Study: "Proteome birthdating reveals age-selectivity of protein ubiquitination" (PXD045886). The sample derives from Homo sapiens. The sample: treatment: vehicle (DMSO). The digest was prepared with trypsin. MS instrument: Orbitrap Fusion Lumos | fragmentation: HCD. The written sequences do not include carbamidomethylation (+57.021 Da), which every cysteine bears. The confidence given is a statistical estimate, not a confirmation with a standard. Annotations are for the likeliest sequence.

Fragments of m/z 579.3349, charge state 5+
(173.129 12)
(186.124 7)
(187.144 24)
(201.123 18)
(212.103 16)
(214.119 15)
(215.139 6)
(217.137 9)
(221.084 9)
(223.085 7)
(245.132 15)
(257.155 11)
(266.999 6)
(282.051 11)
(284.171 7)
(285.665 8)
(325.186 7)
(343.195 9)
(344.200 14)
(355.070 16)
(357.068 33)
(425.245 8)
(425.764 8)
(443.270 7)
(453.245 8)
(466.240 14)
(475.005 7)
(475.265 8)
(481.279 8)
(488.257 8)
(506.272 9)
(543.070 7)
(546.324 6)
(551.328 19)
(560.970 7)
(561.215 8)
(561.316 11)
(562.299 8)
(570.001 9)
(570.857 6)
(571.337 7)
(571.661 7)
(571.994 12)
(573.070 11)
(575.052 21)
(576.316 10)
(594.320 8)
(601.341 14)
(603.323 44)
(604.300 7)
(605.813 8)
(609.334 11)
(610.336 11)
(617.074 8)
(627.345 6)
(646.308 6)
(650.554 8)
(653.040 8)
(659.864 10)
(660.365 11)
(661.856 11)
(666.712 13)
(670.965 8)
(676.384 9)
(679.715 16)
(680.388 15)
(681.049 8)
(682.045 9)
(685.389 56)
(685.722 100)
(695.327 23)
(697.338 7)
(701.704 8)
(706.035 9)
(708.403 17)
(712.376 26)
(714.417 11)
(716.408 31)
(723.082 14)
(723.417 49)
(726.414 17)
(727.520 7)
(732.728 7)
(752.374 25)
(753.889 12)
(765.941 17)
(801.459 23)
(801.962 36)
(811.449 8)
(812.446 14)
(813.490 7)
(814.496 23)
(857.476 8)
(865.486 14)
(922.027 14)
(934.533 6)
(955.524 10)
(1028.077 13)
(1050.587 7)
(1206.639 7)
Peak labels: 284.171 y2; 603.323 y9^2; 659.864 y10^2; 716.408 y11^2; 765.941 y12^2; 801.459 y13^2; 865.486 y14^2; 922.027 y15^2; 653.040 y16^3; 685.389 y17^3; 723.082 y18^3; 201.123 b2; 627.345 b7; 726.414 b8; 1050.587 b11; 594.320 y9-18^2; 609.334 b7-18; 708.403 b8-18; 173.129 a2; 214.119 internal GGV; 325.186 internal LPN; 453.245 internal PNIQ; 660.365 y10^2 isotope; 685.722 y17^3 isotope; 801.962 y13^2 isotope
Match: VTIAQGGVLPNIQAVLLPK[GG]KTESHHK (confidence 0.45) or VTIAQGGVLPNIQAVLLPKK[GG]TESHHK (confidence 0.35) or VTIAQGGVLPNIQAVLLPKKTESHHK[GG] (confidence 0.20)
Neutral mass: 2891.638 Da
Likely interfering peptide: MLVVLLQANR/2 at m/z 578.85, with 245.132 b2; 344.200 b3; 443.270 b4; 488.257 y4; 601.341 y5; 813.490 y7